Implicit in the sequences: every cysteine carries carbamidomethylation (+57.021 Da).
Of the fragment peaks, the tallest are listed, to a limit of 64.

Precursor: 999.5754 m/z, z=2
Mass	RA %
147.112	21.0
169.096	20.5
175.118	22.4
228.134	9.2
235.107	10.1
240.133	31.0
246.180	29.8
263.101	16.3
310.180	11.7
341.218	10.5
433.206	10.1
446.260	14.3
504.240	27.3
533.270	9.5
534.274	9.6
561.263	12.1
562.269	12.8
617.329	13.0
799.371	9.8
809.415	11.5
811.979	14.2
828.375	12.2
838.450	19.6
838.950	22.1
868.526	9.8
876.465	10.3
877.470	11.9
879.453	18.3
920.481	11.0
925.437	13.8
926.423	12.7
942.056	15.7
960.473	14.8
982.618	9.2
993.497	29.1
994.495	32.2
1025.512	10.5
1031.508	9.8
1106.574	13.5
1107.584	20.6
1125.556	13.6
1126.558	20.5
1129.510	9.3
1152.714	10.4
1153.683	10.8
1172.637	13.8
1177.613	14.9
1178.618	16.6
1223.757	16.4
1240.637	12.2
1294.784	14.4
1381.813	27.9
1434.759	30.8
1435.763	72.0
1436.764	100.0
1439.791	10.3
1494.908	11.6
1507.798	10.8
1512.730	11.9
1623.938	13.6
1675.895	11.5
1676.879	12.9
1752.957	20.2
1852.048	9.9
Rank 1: DFLGALSAAAVRPAVIAEVK [secure]
Monoisotopic mass: 1997.1310 Da
Mass error: +2.6 ppm
Intensity explained: 30%
Bonds covered: 16 of 19
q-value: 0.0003
Order taken from the database: A10-V11, P13-V15
Annotated peaks: 147.112 y1, 235.107 a2, 246.180 y2, 263.101 b2, 433.206 b4, 446.260 y4, 504.240 b5, 617.329 b6, 811.979 y17(2+), 868.526 y18(2+), 942.056 y19(2+), 982.618 y9, 1152.714 y11, 1172.637 b12, 1223.757 y12, 1294.784 y13, 1381.813 y14, 1439.791 b15, 1494.908 y15, 1623.938 b17, 1752.957 b18, 1852.048 b19

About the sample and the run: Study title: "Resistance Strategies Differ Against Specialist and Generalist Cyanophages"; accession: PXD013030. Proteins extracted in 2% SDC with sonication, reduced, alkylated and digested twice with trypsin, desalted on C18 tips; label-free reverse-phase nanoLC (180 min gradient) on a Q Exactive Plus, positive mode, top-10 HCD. Enzyme used for proteolysis: trypsin. Dissociation method: HCD.